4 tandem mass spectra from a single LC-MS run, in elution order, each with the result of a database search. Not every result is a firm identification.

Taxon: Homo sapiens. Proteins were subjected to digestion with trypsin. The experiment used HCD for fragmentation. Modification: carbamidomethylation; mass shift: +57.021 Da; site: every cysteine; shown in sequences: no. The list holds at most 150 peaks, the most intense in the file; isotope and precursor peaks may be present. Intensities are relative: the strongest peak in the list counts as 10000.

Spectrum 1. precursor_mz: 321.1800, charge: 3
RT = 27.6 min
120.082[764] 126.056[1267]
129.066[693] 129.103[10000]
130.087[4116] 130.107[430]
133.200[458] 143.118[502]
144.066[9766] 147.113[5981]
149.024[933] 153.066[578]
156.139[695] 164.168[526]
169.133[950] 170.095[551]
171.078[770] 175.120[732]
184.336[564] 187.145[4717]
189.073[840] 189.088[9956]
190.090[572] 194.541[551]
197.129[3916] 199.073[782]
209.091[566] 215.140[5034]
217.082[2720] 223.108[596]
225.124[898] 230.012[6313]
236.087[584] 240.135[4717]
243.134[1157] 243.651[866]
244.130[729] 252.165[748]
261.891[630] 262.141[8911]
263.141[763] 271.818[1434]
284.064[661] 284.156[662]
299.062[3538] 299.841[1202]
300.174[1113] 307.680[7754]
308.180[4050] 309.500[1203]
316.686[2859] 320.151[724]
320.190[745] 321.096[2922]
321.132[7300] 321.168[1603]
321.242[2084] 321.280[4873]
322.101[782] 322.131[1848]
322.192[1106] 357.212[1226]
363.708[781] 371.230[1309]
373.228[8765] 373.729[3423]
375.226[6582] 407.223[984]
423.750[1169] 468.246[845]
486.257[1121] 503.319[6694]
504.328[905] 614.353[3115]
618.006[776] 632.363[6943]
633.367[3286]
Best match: DTLEKIDK, probability 99%
Modified residues: none
Mass error: +5.6 ppm
Backbone bonds with an ion: 7 of 7
Precursor neutral mass: 960.518 Da
Residues the ladder does not order: none
Marked peaks: 129.10 -> y1-H2O, 130.09 -> y1-NH3, 130.11 -> y1-H2O isotope, 147.11 -> y1, 187.15 -> internal-TL-CO, 189.09 -> a2, 190.09 -> a2 isotope, 197.13 -> internal-TL-H2O, 199.07 -> b2-H2O, 215.14 -> internal-TL, 217.08 -> b2, 225.12 -> internal-LE-H2O, 243.13 -> internal-LE, 243.65 -> y4-NH3 2+, 244.13 -> y2-H2O, 252.17 -> y4 2+, 262.14 -> y2, 307.68 -> y5-H2O 2+, 308.18 -> y5-H2O 2+ isotope, 316.69 -> y5 2+, 357.21 -> y3-H2O, 371.23 -> internal-LEK, 373.23 -> y6 2+, 373.73 -> y6 2+ isotope, 375.23 -> y3, 423.75 -> y7 2+, 486.26 -> internal-EKID, 503.32 -> y4, 614.35 -> y5-H2O, 632.36 -> y5, 633.37 -> y5 isotope

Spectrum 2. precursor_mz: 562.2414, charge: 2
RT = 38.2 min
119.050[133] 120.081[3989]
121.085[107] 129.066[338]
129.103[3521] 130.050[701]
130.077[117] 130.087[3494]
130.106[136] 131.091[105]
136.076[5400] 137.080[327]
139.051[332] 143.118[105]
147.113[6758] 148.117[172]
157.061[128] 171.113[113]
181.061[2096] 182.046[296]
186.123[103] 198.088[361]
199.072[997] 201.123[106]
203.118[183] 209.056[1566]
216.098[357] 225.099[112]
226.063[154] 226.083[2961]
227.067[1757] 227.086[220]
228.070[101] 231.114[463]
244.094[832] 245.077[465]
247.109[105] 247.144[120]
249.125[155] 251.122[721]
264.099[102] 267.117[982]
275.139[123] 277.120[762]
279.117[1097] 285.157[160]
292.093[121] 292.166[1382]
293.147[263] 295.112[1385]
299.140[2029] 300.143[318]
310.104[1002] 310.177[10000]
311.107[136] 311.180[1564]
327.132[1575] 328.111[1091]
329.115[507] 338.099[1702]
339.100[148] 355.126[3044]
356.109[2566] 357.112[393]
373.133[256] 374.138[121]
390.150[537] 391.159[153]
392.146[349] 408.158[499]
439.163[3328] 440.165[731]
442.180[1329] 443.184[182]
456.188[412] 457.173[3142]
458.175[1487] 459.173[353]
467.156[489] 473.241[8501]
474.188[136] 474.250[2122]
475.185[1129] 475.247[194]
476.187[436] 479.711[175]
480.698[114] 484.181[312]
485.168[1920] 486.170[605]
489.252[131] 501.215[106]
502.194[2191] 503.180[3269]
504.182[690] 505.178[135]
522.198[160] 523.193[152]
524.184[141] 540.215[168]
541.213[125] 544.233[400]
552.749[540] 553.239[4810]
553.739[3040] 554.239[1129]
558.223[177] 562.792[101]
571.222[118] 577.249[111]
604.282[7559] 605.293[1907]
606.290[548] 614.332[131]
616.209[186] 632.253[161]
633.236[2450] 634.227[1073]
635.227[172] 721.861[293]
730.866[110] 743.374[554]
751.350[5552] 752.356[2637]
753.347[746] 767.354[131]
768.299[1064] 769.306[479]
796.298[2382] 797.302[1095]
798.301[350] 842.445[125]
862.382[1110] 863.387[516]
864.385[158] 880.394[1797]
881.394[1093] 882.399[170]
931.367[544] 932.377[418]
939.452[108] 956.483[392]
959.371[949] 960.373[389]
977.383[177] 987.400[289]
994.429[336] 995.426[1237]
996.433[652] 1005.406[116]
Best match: QN(deam)EFMYYK, probability 98%
Modified residues: deamidation on N2
Mass error: -0.8 ppm
Backbone bonds with an ion: 7 of 7
Precursor neutral mass: 1122.468 Da
Residues the ladder does not order: none
Marked peaks: 120.08 -> Imm-F, 121.09 -> Imm-F isotope, 129.10 -> y1-H2O, 130.09 -> y1-NH3, 131.09 -> y1-NH3 isotope, 136.08 -> Imm-Y, 137.08 -> Imm-Y isotope, 147.11 -> y1, 148.12 -> y1 isotope, 216.10 -> a2, 226.08 -> b2-H2O, 227.07 -> b2-NH3, 227.09 -> b2-H2O isotope, 228.07 -> b2-NH3 isotope, 244.09 -> b2, 245.08 -> internal-N(deam)E, 249.13 -> internal-EF-CO, 251.12 -> internal-FM-CO, 267.12 -> internal-MY-CO, 277.12 -> internal-EF, 279.12 -> internal-FM, 292.17 -> y2-H2O, 293.15 -> y2-NH3, 295.11 -> internal-MY, 310.18 -> y2, 311.18 -> y2 isotope, 355.13 -> b3-H2O, 356.11 -> b3-NH3, 357.11 -> b3-NH3 isotope, 373.13 -> b3, 374.14 -> internal-N(deam)EF-H2O, 390.15 -> internal-EFM-H2O, 392.15 -> internal-N(deam)EF, 408.16 -> internal-EFM, 442.18 -> internal-FMY, 443.18 -> internal-FMY isotope, 458.18 -> internal-MYY, 473.24 -> y3, 502.19 -> b4-H2O, 503.18 -> b4-NH3, 504.18 -> b4-NH3 isotope, 553.24 -> parent-H2O 2+, 553.74 -> parent-H2O 2+ isotope, 554.24 -> parent-H2O 2+ 2nd isotope, 571.22 -> internal-EFMY, 604.28 -> y4, 633.24 -> b5-H2O, 751.35 -> y5, 752.36 -> y5 isotope, 796.30 -> b6-H2O, 797.30 -> b6-H2O isotope, 798.30 -> b6-H2O 2nd isotope, 862.38 -> y6-H2O, 863.39 -> y6-H2O isotope, 864.39 -> y6-H2O 2nd isotope, 880.39 -> y6, 881.39 -> y6 isotope, 882.40 -> y6 2nd isotope, 959.37 -> b7-H2O, 960.37 -> b7-H2O isotope, 995.43 -> y7, 996.43 -> y7 isotope

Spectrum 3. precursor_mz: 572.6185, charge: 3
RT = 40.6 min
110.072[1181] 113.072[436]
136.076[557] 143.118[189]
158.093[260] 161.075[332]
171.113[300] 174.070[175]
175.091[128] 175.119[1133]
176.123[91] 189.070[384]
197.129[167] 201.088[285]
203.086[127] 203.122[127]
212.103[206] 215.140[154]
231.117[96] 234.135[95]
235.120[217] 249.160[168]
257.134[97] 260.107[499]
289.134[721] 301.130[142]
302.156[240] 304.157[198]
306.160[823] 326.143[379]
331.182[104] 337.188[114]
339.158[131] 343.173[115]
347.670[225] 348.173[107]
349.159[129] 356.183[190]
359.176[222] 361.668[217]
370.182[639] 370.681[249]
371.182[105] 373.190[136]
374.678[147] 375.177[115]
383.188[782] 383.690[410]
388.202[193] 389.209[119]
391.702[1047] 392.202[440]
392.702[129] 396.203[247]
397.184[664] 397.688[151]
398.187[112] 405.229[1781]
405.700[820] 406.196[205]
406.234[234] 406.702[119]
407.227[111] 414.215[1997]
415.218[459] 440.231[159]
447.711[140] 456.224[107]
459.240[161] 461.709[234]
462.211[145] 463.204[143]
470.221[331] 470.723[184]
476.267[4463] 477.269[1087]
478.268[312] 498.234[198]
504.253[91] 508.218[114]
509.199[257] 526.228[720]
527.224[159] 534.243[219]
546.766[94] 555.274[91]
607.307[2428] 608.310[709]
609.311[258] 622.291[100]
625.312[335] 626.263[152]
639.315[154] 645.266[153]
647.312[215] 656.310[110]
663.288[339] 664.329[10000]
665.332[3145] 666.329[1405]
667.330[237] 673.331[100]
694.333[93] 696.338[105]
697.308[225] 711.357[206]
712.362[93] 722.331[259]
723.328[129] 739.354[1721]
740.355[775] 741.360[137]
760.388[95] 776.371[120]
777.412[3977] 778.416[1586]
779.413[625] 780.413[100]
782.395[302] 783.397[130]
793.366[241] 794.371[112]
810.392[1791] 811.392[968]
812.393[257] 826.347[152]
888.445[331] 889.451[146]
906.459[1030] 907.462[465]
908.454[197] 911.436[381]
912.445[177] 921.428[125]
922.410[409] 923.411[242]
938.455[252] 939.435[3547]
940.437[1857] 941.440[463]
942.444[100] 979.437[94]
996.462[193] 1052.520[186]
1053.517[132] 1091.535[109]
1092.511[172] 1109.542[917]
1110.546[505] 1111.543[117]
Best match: LYHPNNAQ(deam)LGMAVMR, probability 99%
Modified residues: deamidation on Q8
Mass error: +3.1 ppm
Backbone bonds with an ion: 11 of 14
Precursor neutral mass: 1714.834 Da
Residues the ladder does not order: L1-H3, P4-N5
Marked peaks: 110.07 -> Imm-H, 136.08 -> Imm-Y, 143.12 -> internal-LG-CO, 158.09 -> y1-NH3, 161.08 -> internal-GM-CO, 171.11 -> internal-LG, 175.09 -> internal-MA-CO, 175.12 -> y1, 176.12 -> y1 isotope, 189.07 -> internal-GM, 201.09 -> internal-AQ(deam), 203.09 -> internal-MA, 203.12 -> internal-VM-CO, 212.10 -> internal-PN, 231.12 -> internal-VM, 235.12 -> internal-HP, 249.16 -> a2, 260.11 -> internal-GMA, 289.13 -> y2-NH3, 301.13 -> internal-YH, 302.16 -> internal-LGM, 304.16 -> y5 2+, 306.16 -> y2, 359.18 -> internal-GMAV, 361.67 -> b6-NH3 2+, 370.18 -> b6 2+, 370.68 -> b6 2+ isotope, 371.18 -> b6 2+ 2nd isotope, 373.19 -> internal-LGMA, 388.20 -> y3-NH3, 396.20 -> b3-H2O, 397.18 -> b7-NH3 2+, 397.69 -> b7-NH3 2+ isotope, 398.19 -> b7-NH3 2+ 2nd isotope, 405.23 -> y3, 405.70 -> b7 2+, 406.23 -> y3 isotope, 414.22 -> b3, 415.22 -> b3 isotope, 459.24 -> y4-NH3, 461.71 -> b8-NH3 2+, 462.21 -> b8-NH3 2+ isotope, 463.20 -> internal-HPNN, 470.22 -> b8 2+, 470.72 -> b8 2+ isotope, 476.27 -> y4, 477.27 -> y4 isotope, 478.27 -> y4 2nd isotope, 526.23 -> internal-PNNAQ(deam), 546.77 -> b10-NH3 2+, 555.27 -> b10 2+, 607.31 -> y5, 608.31 -> y5 isotope, 609.31 -> y5 2nd isotope, 625.31 -> b5, 639.32 -> internal-PNNAQ(deam)L, 656.31 -> b12 2+, 664.33 -> y6, 665.33 -> y6 isotope, 711.36 -> a6, 712.36 -> a6 isotope, 722.33 -> b6-NH3, 723.33 -> b6-NH3 isotope, 739.35 -> b6, 740.36 -> b6 isotope, 741.36 -> b6 2nd isotope, 760.39 -> y7-NH3, 777.41 -> y7, 778.42 -> y7 isotope, 779.41 -> y7 2nd isotope, 780.41 -> y7 3rd isotope, 782.40 -> a7, 783.40 -> a7 isotope, 793.37 -> b7-NH3, 794.37 -> b7-NH3 isotope, 810.39 -> b7, 811.39 -> b7 isotope, 812.39 -> b7 2nd isotope, 906.46 -> y8, 907.46 -> y8 isotope, 911.44 -> a8, 912.45 -> a8 isotope, 921.43 -> b8-H2O, 922.41 -> b8-NH3, 923.41 -> b8-NH3 isotope, 939.44 -> b8, 940.44 -> b8 isotope, 941.44 -> b8 2nd isotope, 942.44 -> b8 3rd isotope, 1052.52 -> b9, 1053.52 -> b9 isotope, 1091.54 -> y10, 1092.51 -> b10-NH3, 1109.54 -> b10, 1110.55 -> b10 isotope, 1111.54 -> b10 2nd isotope

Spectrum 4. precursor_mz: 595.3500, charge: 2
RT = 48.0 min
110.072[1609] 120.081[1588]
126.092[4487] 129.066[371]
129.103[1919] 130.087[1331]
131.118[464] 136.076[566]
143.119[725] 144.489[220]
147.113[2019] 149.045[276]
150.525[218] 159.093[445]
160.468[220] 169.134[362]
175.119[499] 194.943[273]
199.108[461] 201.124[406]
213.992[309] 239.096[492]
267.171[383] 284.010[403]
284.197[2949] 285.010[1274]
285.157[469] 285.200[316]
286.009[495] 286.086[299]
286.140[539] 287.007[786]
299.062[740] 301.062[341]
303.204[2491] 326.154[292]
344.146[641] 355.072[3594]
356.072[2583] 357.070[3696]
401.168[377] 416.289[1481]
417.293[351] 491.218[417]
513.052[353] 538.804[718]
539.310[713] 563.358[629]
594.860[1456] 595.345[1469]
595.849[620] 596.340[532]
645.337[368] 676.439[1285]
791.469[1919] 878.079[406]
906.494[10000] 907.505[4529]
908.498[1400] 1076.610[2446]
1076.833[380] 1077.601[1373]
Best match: LK(ac)DDLFLGVK, probability 70% / (ac)-LKDDLFLGVK, probability 30%
Same sequence; the site is what is uncertain.
Precursor neutral mass: 1188.685 Da
Marked peaks for the leading candidate: 120.08 -> Imm-F, 126.09 -> Imm-K(ac)-NH3, 129.10 -> y1-H2O, 130.09 -> y1-NH3, 143.12 -> Imm-K(ac), 147.11 -> y1, 267.17 -> b2-NH3, 284.20 -> b2, 285.20 -> b2 isotope, 286.14 -> internal-K(ac)D, 303.20 -> y3, 344.15 -> internal-DDL, 401.17 -> internal-K(ac)DD, 416.29 -> y4, 417.29 -> y4 isotope, 491.22 -> internal-DDLF, 538.80 -> y9 2+, 539.31 -> y9 2+ isotope, 563.36 -> y5, 595.35 -> parent 2+, 595.85 -> parent 2+ isotope, 676.44 -> y6, 791.47 -> y7, 906.49 -> y8, 907.51 -> y8 isotope, 1076.61 -> y9